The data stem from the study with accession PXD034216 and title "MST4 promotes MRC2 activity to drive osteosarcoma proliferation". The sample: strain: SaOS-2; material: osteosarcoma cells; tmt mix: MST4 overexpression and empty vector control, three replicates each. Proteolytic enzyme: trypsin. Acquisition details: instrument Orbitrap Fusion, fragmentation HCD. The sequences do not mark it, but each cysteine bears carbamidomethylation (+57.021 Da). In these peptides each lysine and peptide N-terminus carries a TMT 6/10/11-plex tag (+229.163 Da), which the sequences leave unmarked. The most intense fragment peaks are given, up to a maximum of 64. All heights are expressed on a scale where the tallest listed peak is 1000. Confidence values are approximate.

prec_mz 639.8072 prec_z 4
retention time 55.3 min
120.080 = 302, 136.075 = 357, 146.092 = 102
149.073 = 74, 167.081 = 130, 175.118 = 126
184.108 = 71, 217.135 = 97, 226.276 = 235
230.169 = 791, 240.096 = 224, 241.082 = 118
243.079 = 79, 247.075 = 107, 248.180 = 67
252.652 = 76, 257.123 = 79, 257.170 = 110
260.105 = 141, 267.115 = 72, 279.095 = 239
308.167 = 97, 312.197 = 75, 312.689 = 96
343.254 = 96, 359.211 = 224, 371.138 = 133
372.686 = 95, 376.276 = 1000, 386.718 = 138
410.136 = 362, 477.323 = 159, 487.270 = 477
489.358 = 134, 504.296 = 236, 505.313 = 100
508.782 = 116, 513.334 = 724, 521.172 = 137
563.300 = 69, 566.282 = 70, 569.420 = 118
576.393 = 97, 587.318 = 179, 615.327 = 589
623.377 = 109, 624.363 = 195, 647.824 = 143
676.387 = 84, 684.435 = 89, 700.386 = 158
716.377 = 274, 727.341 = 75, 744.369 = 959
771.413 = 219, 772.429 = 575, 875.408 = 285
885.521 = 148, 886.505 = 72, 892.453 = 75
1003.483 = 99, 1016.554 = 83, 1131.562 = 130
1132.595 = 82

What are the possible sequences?
* EQQEMQQMYDMIMQHK	high, 99%

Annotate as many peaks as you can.
136.08 (imm. Y); 230.17 (intact tag); 247.08 (DM internal); 257.12 (QQ internal); 257.17 (y2++); 260.11 (MQ internal); 279.10 (YD internal); 312.69 (y3-NH3++); 359.21 (b1+); 376.28 (y1+); 386.72 (y4++); 410.14 (MYD internal); 487.27 (b2+); 508.78 (y6++); 513.33 (y2+); 615.33 (b3+); 623.38 (y3-H2O+); 624.36 (y3-NH3+); 647.82 (y8++); 716.38 (a4+); 727.34 (b4-NH3+); 744.37 (b4+); 772.43 (y4+); 875.41 (b5+); 885.52 (y5+); 1016.55 (y6+)